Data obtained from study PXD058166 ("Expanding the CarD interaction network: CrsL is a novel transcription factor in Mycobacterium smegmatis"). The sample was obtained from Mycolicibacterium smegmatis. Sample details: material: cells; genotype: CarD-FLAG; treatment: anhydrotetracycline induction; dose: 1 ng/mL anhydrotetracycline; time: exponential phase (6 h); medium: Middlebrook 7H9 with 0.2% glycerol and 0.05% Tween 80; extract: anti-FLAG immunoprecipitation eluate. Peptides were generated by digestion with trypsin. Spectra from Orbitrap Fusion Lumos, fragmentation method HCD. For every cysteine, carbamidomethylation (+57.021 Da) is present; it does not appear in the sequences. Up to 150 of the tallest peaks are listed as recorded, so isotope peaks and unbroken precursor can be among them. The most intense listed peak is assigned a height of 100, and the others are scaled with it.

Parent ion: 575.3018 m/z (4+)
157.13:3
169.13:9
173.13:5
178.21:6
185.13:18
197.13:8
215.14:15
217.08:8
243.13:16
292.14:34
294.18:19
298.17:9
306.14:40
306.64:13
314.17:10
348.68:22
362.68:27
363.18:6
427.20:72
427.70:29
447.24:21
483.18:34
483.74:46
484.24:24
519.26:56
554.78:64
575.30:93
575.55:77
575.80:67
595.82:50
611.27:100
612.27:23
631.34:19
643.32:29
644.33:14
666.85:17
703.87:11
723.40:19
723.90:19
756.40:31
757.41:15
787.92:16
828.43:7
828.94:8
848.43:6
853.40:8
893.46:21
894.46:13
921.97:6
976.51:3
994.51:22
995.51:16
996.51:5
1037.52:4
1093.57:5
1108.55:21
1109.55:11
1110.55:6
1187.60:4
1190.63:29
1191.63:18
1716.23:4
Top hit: ERMGHIELAAPVTHIWYFK
Match probability: 0.99
PTMs: none | Share of listed intensity explained: 91% | Cleavages seen: 12 of 18 | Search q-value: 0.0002 | Source protein: DNA-directed RNA polymerase subunit beta' (rpoC, A0QS66) | Protein positions: 90-108 | Protein's organism: Mycolicibacterium smegmatis | Observed mass: 2297.178 Da | Residues the ladder does not order: E1-H5, W16-Y17, F18-K19
Peaks accounted for:
  611.27 b5
  575.30 p^4
  575.55 p^4 13C
  427.20 b7^2
  575.80 p^4 13C2
  554.78 b10^2
  519.26 b9^2
  595.82 y9^2
  483.74 b8^2
  306.14 b5^2
  756.40 y5
  643.32 y4
  1190.63 y9
  427.70 b7^2 13C
  362.68 b6^2
  484.24 b8^2 13C
  612.27 b5 13C
  994.51 y7
  447.24 y6^2
  893.46 y6
  1108.55 b10
  723.90 y12^2 13C
  723.40 y12^2
  631.34 y10^2
  294.18 y2
  185.13 internal LA
  1191.63 y9 13C
  666.85 y11^2
  243.13 internal IE
  787.92 y13^2
  995.51 y7 13C
  757.41 y5 13C
  215.14 internal IE-CO
  644.33 y4 13C
  894.46 y6 13C
  306.64 b5^2 13C
  1109.55 b10 13C
  314.17 internal ELA
  169.13 internal PV-CO
  298.17 internal PVT
  828.94 b15^2 13C
  197.13 internal PV
  853.40 b7
  828.43 b15^2
  363.18 b6^2 13C
  1110.55 b10 13C2
  996.51 y7 13C2
  1093.57 y8
  1037.52 b9
  1187.60 b11-H2O
  976.51 y7-H2O
  157.13 internal LA-CO